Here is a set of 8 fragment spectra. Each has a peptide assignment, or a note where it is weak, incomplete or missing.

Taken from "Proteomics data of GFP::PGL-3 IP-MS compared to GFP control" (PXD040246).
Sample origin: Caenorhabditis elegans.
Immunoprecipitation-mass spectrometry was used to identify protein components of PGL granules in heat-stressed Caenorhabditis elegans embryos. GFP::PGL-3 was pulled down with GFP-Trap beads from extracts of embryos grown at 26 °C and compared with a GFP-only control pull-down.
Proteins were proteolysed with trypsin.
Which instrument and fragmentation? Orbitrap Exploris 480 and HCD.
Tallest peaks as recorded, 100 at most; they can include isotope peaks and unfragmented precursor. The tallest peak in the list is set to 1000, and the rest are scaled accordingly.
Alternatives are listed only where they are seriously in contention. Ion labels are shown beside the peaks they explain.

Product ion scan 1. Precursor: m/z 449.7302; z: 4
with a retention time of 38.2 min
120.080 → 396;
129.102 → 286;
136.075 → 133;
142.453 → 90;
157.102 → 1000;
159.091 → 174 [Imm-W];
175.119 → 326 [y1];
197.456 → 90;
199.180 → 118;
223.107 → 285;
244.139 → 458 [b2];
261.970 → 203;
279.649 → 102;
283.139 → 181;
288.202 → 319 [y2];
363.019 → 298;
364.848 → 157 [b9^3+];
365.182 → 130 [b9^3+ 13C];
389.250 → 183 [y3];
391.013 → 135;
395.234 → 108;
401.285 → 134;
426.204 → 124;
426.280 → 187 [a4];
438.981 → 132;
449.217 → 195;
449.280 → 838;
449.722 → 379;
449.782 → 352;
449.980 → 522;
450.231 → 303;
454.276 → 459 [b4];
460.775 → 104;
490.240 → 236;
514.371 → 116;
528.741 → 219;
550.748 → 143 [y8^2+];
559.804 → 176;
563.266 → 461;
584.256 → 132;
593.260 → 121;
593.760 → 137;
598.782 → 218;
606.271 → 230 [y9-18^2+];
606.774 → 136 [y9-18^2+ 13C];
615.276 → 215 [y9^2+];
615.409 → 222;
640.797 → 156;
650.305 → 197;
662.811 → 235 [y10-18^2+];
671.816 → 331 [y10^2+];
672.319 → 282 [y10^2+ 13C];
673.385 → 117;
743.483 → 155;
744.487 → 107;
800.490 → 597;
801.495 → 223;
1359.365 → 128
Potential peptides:
1) RSPILEETKEWTLR and a calcium ion in place of two protons (+37.947 Da), position not fixed by the fragments (90%)

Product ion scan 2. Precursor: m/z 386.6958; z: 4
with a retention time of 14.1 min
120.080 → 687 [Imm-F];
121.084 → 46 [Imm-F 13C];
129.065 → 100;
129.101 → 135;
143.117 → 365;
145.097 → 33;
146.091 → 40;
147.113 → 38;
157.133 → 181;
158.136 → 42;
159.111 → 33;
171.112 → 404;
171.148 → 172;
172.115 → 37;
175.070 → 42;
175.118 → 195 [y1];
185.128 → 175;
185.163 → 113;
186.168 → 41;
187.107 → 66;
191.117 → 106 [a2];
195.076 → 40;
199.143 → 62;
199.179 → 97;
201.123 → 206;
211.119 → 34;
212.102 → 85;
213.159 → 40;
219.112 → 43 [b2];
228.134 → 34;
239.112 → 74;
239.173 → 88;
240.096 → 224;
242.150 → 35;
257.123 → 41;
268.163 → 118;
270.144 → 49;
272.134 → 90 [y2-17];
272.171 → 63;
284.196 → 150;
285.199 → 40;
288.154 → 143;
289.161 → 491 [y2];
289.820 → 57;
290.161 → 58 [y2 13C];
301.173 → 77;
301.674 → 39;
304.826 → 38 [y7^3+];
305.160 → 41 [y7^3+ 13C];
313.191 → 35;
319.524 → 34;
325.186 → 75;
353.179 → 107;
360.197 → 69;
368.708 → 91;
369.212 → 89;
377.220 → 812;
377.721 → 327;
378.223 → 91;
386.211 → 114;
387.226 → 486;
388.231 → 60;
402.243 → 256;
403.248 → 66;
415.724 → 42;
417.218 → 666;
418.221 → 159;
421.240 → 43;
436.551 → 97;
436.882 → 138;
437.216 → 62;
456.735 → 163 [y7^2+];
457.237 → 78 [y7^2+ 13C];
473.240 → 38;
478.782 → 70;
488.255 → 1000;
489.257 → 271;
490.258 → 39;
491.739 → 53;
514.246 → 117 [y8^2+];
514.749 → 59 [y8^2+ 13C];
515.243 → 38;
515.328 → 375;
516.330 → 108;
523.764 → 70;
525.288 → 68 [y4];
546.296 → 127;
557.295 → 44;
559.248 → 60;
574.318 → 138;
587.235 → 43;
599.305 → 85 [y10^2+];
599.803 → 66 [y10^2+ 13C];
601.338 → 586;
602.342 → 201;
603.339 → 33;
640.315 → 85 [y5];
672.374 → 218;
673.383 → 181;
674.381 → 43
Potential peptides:
1) FAQGLDSK[+57.0215]DHVNR (60%)
2) FAQGLDSKD[+57.0215]HVNR (10%)

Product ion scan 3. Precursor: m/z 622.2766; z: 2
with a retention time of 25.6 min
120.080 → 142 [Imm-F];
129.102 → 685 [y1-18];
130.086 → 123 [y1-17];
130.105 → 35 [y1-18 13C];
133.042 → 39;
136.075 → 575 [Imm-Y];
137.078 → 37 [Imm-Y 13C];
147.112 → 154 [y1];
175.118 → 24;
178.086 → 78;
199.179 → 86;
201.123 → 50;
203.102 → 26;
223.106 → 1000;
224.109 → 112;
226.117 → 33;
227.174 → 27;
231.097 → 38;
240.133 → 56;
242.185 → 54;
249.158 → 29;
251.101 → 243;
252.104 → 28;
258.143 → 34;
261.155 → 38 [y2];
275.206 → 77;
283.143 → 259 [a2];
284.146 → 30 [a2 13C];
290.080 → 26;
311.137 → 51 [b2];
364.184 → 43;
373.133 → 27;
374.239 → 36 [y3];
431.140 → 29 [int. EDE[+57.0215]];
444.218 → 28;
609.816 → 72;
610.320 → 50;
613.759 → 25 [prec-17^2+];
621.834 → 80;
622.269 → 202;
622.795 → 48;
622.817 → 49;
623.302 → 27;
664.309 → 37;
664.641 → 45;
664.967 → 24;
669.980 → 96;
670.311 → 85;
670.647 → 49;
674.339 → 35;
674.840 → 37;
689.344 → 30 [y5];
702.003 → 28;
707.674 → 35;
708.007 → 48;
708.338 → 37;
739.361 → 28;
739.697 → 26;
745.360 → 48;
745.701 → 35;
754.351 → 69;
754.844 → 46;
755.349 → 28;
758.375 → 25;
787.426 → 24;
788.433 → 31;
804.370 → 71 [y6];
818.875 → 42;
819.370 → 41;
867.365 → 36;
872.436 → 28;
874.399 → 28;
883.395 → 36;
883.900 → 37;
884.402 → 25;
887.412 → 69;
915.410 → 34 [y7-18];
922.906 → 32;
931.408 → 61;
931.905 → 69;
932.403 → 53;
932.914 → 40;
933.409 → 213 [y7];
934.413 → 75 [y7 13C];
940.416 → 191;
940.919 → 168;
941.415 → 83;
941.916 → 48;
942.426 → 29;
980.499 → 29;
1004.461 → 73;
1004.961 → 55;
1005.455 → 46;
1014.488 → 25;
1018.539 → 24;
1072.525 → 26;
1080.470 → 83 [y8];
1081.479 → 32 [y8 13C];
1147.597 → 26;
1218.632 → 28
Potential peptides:
1) YFEDE[+57.0215]ELNK (70%)
2) YFEDEE[+57.0215]LNK (5%)

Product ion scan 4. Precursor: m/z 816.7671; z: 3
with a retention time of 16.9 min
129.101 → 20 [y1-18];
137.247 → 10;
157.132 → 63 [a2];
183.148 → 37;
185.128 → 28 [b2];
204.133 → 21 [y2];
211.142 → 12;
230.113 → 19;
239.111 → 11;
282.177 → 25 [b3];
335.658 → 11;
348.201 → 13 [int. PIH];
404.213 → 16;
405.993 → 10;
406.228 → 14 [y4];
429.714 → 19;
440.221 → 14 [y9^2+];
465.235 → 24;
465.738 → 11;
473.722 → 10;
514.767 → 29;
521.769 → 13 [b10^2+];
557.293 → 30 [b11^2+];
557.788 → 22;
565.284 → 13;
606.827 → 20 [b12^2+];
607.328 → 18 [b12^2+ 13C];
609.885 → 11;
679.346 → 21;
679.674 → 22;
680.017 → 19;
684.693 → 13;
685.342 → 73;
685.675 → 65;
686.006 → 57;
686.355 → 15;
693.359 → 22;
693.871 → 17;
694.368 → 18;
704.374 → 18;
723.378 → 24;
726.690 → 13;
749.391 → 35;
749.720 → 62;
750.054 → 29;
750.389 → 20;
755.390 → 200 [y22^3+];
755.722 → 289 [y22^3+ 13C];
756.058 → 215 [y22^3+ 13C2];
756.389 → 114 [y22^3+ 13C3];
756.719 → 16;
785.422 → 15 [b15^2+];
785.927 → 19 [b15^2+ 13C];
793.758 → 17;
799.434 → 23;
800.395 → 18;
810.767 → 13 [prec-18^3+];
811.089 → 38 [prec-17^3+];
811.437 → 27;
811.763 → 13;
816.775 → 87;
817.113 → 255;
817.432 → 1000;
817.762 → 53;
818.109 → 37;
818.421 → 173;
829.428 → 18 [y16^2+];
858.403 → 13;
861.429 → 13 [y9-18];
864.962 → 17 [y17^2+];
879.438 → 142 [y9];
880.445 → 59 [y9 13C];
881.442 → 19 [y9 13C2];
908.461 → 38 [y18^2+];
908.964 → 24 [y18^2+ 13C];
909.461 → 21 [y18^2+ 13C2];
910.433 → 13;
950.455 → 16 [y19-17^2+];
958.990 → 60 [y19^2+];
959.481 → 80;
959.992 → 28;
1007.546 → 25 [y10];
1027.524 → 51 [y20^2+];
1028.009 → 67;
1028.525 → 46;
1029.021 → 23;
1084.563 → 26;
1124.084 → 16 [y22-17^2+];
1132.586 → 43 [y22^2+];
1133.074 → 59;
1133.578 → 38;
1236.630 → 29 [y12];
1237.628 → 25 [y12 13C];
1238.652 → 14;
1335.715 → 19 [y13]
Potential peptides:
1) ALPIHTSAGH[+57.0215]AVTQKPSSTTTTGK (70%)

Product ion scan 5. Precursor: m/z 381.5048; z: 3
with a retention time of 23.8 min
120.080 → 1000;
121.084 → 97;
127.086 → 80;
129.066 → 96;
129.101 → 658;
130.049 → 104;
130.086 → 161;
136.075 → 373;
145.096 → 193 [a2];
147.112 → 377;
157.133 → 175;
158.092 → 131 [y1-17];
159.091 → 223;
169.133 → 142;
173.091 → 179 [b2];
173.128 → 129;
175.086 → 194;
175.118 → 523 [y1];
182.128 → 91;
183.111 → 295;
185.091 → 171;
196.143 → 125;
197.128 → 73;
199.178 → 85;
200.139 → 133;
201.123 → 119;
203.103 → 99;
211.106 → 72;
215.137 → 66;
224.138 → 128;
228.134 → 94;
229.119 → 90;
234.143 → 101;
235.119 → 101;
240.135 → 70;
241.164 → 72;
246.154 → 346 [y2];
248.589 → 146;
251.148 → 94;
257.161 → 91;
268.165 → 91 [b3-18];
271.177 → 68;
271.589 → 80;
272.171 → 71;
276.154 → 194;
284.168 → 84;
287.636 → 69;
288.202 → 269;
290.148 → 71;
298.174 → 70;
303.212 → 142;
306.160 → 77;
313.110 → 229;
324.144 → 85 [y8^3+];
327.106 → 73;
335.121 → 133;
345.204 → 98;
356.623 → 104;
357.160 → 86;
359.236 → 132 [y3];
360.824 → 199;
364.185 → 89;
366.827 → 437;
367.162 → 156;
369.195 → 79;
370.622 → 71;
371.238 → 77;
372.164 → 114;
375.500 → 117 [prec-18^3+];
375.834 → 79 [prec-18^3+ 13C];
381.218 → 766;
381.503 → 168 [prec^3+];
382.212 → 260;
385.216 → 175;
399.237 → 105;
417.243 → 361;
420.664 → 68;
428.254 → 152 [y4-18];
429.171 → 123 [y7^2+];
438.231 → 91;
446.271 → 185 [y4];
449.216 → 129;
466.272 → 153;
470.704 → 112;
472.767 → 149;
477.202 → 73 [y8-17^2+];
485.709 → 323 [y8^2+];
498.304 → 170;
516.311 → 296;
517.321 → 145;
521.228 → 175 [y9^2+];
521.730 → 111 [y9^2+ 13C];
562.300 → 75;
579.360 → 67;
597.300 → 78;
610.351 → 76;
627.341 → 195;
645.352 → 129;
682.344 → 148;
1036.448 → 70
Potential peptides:
1) TALDEESIAR + a calcium ion in place of two protons (+37.947 Da) (site open) (90%)
Protein match: Paramyosin (unc-15, P10567); Protein positions: 272-281

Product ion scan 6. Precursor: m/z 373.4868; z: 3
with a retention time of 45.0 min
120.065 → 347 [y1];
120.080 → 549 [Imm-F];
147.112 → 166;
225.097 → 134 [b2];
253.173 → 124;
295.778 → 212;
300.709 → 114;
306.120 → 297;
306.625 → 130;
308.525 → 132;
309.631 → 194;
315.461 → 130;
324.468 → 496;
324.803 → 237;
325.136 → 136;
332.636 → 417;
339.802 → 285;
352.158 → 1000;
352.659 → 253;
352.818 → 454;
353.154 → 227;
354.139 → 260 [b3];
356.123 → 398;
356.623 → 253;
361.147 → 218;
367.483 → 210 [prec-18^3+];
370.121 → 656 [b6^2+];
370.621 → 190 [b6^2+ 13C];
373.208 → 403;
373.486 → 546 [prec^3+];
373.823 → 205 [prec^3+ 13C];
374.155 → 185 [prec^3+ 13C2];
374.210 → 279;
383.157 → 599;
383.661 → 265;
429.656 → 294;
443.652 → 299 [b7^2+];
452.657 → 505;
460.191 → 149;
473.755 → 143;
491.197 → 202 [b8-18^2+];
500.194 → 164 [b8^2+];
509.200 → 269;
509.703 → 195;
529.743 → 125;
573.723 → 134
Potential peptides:
1) HSEFAEFLT and a calcium ion in place of two protons (+37.947 Da), position not fixed by the fragments (90%)
Protein match: COP9 signalosome complex subunit 4 (csn-4, Q9N359); Protein positions: 404-412

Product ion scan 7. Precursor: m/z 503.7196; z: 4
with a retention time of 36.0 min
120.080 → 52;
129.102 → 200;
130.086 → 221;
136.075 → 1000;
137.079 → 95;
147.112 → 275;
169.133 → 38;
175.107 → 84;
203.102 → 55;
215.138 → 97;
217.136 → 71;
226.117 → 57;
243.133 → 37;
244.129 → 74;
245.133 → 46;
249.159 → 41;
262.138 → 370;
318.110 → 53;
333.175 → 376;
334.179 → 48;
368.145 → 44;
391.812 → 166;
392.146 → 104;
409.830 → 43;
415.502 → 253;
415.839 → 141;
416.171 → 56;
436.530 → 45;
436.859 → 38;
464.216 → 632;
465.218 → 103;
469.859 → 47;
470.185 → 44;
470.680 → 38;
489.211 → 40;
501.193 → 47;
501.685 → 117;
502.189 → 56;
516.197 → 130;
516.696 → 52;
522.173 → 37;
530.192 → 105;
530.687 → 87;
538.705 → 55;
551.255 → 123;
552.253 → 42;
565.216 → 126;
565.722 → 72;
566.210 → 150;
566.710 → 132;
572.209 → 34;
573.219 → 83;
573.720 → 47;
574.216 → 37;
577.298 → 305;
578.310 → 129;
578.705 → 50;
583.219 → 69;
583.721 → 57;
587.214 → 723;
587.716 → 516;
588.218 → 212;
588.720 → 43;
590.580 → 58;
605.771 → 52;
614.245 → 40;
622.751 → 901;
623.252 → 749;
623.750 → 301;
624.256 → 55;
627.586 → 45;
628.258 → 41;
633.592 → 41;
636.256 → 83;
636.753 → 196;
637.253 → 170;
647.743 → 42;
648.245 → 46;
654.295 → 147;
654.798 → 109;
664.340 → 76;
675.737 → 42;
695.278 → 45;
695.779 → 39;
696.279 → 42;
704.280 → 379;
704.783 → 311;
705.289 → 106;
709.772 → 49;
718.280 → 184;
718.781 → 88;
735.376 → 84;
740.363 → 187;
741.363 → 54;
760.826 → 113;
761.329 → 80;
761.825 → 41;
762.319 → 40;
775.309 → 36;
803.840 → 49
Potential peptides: unknown

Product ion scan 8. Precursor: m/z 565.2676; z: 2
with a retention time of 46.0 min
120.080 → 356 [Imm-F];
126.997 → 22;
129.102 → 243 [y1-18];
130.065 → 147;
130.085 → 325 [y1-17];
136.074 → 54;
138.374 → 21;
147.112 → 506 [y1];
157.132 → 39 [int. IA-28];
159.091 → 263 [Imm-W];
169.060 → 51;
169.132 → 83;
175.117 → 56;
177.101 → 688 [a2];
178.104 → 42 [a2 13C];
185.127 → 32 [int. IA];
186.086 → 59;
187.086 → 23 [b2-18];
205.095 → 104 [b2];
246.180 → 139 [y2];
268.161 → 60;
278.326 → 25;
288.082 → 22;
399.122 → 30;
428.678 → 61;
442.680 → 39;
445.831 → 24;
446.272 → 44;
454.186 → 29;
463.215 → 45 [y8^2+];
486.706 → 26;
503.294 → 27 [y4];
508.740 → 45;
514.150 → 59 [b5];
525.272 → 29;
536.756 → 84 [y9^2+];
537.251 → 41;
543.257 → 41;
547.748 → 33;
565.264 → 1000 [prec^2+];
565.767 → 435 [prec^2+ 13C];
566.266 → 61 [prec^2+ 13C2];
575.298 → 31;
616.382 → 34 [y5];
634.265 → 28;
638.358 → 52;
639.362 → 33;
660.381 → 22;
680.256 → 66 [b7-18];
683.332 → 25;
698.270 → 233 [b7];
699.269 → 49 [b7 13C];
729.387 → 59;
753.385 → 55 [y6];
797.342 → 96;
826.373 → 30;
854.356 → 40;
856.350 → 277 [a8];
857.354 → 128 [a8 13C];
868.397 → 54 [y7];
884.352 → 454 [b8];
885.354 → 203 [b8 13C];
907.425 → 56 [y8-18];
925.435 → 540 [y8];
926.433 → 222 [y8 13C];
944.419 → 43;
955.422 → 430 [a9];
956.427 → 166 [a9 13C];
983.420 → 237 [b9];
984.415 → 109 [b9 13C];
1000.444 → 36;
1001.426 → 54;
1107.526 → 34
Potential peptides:
1) GFGDDIAWVK with a sodium ion in place of a proton (+21.982 Da); the site is not settled (90%)
Protein match: Thioredoxin domain-containing protein (txdc-12.1, Q9NA78); Protein positions: 32-41